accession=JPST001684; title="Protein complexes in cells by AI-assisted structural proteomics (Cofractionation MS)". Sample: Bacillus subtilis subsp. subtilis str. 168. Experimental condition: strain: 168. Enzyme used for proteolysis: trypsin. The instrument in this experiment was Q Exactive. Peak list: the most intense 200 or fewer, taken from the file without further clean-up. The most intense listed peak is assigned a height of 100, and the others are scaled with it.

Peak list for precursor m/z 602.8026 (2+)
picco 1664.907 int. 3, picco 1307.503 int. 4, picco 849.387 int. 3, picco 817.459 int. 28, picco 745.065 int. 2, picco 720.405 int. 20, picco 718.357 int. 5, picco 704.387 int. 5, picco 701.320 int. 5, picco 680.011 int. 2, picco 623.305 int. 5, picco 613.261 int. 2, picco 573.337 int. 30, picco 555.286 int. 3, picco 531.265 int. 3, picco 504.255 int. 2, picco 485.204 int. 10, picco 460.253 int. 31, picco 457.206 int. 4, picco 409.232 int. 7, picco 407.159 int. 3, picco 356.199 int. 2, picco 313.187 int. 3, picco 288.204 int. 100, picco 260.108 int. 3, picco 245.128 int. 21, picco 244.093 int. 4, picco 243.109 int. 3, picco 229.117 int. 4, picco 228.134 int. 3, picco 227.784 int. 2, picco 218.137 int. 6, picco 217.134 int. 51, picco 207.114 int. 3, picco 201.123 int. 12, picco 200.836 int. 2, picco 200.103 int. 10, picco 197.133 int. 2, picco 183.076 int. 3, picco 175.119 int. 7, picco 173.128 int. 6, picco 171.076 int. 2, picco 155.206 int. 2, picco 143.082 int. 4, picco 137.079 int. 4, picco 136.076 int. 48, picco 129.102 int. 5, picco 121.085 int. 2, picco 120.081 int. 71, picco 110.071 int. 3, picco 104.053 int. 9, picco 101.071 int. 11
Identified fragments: 175.119: y1, 288.204: y2, 460.253: y4, 573.337: y5, 720.405: y6, 817.459: y7, 409.232: y7^2, 485.204: b4, 457.206: a4, 201.123: DI-28 internal, 217.134: FP-28 internal, 229.117: DI internal, 245.128: FP internal, 101.071: immonium Q, 120.081: immonium F, 121.085: immonium F isotope, 218.137: FP-28 internal isotope
Best hit: [Gln->pyro-Glu]-QEFPFIGDIR (prob. 99%)
Precursor mass error: -1.5 ppm | Organism: Bacillus subtilis | Precursor neutral mass: 1203.591 Da